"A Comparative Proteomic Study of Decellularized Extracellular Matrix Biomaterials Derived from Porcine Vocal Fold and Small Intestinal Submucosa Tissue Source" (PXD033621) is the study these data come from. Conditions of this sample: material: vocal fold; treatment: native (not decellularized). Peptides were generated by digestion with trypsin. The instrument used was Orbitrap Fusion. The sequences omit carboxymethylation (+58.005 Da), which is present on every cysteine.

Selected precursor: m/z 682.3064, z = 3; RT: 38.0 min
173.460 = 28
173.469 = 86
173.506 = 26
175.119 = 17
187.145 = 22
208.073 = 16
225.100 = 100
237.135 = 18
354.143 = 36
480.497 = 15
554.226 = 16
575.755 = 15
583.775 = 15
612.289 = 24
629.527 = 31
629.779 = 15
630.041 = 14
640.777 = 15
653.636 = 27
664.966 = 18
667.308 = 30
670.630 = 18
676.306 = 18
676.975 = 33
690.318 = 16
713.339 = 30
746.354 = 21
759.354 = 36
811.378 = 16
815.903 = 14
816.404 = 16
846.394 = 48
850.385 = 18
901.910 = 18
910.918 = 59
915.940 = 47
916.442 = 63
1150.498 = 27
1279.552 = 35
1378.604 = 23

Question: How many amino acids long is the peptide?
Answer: It has 17 residues.

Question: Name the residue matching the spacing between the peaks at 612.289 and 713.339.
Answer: The separation is 101.050, consistent with threonine (T) at residue mass 101.048.

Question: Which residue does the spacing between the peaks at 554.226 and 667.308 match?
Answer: Taking the difference yields 113.082, in agreement with leucine or isoleucine (L/I), residue mass 113.084.

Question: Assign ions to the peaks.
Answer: y1 175.119 | y4 612.289 | y5 713.339 | y6 850.385 | y9 1150.498 | y9^2 575.755 | y10 1279.552 | y11 1378.604 | y12^2 746.354 | y14^2 846.394 | y15^2 910.918 | b2 225.100 | b3 354.143 | b5 554.226 | b6 667.308 | y15-H2O^2 901.910 | parent-H2O^3 676.306

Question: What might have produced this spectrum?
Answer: SHEAEIVEGENHTYCIR - 99%